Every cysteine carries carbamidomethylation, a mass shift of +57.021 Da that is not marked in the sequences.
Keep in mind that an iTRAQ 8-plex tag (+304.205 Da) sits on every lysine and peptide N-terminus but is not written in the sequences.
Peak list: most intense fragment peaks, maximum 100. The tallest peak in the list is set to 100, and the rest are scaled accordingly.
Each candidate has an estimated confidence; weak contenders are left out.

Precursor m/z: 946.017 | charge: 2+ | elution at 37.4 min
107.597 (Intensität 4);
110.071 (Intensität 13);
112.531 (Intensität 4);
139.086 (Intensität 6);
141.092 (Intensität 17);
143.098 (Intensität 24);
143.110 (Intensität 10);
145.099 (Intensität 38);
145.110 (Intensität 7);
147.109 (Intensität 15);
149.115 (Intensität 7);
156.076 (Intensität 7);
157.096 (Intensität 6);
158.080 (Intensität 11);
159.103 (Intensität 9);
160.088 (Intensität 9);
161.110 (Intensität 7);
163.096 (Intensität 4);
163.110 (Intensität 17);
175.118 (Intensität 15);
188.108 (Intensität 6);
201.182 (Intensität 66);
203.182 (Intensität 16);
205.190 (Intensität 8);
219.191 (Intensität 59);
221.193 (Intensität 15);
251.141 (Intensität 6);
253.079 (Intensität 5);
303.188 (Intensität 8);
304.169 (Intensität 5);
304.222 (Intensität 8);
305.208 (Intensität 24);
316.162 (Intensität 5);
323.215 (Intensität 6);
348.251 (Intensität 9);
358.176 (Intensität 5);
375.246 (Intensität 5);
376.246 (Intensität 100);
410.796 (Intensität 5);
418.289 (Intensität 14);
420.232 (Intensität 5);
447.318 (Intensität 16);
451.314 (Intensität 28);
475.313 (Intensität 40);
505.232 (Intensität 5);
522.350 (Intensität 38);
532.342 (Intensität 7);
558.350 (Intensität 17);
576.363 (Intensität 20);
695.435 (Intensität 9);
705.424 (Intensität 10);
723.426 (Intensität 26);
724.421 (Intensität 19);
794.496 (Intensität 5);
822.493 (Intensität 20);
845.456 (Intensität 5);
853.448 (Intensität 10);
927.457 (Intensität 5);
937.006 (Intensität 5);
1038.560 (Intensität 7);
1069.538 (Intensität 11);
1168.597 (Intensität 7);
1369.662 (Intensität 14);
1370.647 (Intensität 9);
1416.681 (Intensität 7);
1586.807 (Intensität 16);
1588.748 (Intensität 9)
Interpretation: AVTFVSEESDAK
Estimated probability: 99%
Modified residues: only the fixed ones; Formula: C69[13C]14H135N19[15N]2O28; Theoretical neutral mass: 1890.0196 Da; Cleavages seen: 8 of 11; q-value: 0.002; Protein's organism: Penaeus vannamei; Neutral mass: 1890.019 Da; Termini: one end was not made by the enzyme
Annotation: {"b1": 376.246, "b2": 475.313, "y2": 522.350, "y1": 451.314, "b4": 723.426, "whole tag": 305.208, "b3": 576.363, "b5": 822.493, "b3-H2O": 558.350, "a2": 447.318, "b10": 1369.662, "y7": 1069.538, "y5": 853.448, "b4-H2O": 705.424, "a1": 348.251, "a4": 695.435, "y8": 1168.597, "b7": 1038.560, "y10": 1416.681, "precursor-H2O^2": 937.006, "a5": 794.496}

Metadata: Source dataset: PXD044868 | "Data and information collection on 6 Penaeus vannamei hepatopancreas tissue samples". Organism(s): Penaeus vannamei. Sample details: material: hepatopancreas; treatment: white spot syndrome virus infection; time: 12 h post infection. Proteins were digested with trypsin. Instrument used: Q Exactive HF.